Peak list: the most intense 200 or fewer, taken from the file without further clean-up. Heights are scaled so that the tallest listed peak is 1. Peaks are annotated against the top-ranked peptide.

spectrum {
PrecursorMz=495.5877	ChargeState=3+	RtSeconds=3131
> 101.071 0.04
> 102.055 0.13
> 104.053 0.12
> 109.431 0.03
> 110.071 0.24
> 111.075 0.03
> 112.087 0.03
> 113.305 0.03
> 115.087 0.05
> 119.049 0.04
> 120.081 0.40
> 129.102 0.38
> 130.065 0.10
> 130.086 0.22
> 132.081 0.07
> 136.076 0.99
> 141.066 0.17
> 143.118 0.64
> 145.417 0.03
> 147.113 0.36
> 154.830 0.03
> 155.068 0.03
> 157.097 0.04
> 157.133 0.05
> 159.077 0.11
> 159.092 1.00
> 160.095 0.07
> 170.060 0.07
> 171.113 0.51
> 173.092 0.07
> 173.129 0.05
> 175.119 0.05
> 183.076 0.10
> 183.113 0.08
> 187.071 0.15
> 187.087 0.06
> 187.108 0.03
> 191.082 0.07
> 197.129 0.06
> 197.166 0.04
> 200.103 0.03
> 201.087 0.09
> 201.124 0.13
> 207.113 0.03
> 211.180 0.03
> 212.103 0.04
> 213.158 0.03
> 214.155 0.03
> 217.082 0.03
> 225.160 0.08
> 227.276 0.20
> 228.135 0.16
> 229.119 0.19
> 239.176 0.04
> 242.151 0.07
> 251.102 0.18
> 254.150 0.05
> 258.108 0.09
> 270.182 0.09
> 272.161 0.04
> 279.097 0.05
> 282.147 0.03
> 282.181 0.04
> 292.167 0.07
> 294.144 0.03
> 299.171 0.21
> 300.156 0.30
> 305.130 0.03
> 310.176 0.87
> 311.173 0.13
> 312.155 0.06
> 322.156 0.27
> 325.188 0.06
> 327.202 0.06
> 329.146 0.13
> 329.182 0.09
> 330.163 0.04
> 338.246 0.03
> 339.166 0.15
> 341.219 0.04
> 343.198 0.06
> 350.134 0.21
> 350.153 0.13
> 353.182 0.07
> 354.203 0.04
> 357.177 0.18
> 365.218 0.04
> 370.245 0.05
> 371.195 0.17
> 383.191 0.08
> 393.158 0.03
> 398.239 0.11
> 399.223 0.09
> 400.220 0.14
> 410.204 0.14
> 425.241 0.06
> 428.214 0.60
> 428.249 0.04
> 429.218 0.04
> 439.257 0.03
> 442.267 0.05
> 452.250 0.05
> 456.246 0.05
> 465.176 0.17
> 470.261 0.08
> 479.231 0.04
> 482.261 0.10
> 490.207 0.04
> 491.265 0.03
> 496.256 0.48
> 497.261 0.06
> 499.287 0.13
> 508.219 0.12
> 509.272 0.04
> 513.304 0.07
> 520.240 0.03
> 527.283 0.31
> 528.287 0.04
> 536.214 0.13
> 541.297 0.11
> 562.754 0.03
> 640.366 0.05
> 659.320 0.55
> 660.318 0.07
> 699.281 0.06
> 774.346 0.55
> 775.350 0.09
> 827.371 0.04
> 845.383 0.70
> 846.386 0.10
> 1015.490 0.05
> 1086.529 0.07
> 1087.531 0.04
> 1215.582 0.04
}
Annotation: 147.113 = y1, 310.176 = y2, 659.320 = y4, 330.163 = y4^2, 774.346 = y5, 845.383 = y6, 1015.490 = y8, 1086.529 = y9, 171.113 = b2, 270.182 = b3, 399.223 = b4, 470.261 = b5, 527.283 = b6, 640.366 = b7, 129.102 = y1-18, 130.086 = y1-17, 292.167 = y2-18, 479.231 = y3-17, 827.371 = y6-18, 452.250 = b5-18, 509.272 = b6-18, 143.118 = a2, 442.267 = a5, 499.287 = a6, 159.077 = AD-28 internal, 173.092 = EA-28 internal, 183.076 = EA-18 internal, 187.071 = AD internal, 201.087 = EA internal, 201.124 = VE-28 internal, 229.119 = VE internal, 242.151 = AGI internal, 251.102 = DY-28 internal, 258.108 = EAG internal, 279.097 = DY internal, 282.147 = AVE-18 internal, 300.156 = AVE internal, 322.156 = YW-28 internal, 350.134 = ADY internal, 350.153 = YW internal, 357.177 = VEAG internal, 371.195 = AVEA internal, 465.176 = DYW internal, 536.214 = ADYW internal, 102.055 = immonium E, 136.076 = immonium Y, 159.092 = immonium W, 160.095 = immonium W isotope, 528.287 = b6 isotope, 660.318 = y4 isotope, 775.350 = y5 isotope, 846.386 = y6 isotope, 1087.531 = y9 isotope
Interpretation: VAVEAGIADYWYK
Posterior probability: 99%
Competing matches: none
Calculated mass: 1483.7347 Da; Matched intensity: 63%; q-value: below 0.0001; Neutral mass: 1483.741 Da; Order not fixed by the main ion series: V1-A2, Y10-W11

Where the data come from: The protein sample was treated with trypsin for digestion. Note that fragmentation was by HCD.